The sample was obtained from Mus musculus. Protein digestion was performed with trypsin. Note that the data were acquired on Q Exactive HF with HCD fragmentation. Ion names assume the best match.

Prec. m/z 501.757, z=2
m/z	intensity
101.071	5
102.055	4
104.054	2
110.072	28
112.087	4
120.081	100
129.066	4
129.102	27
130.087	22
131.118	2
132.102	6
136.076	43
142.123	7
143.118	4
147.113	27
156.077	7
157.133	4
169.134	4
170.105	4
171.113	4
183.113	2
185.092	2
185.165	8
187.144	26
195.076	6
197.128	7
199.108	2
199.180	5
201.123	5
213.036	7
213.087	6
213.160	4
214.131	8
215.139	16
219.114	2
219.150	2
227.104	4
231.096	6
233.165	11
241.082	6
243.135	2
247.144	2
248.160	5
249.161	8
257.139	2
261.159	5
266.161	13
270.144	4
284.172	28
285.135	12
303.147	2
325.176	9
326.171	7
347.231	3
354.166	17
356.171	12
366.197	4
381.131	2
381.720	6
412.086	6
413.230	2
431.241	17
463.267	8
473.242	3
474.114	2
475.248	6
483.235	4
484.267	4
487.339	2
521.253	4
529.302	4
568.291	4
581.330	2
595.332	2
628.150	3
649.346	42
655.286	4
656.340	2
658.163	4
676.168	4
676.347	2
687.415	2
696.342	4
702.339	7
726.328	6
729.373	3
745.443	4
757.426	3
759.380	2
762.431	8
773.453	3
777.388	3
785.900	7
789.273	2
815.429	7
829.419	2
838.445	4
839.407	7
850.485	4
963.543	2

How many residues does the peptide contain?
A total of 8 residues.

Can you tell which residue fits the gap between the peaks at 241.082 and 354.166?
The residue matching the gap of 113.084 is leucine or isoleucine (L/I), residue mass 113.084.

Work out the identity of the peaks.
y1+ +K 147.113, y2+ +H 284.172, y3+ +F 431.241, y5+ +FA 649.346, y5++ 325.176, y6+ +L 762.431, y6++ 381.720, b2+ +(pyro)-QE 241.082, b3+ +L 354.166, y1-H2O+ 129.102, y1-NH3+ 130.087, y2-H2O+ 266.161, y3-H2O+ 413.230, y4-H2O+ 484.267, a2+ 213.087, a3+ 326.171, internal-EL-CO 215.139, internal-FA 219.114, internal-LF-CO 233.165, internal-EL 243.135, internal-FH-CO 257.139, internal-LF 261.159, internal-FH 285.135, internal-AFH 356.171, Q immonium 101.071, E immonium 102.055, H immonium 110.072, F immonium 120.081

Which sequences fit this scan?
(pyro)-QELFAFHK
Confidence: very high

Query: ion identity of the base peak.
The identity of the m/z 120.081 peak is F immonium: the immonium ion of phenylalanine.

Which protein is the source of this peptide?
Lethal(2) giant larvae protein homolog 1 (Llgl1, Q80Y17), residues 20 to 27.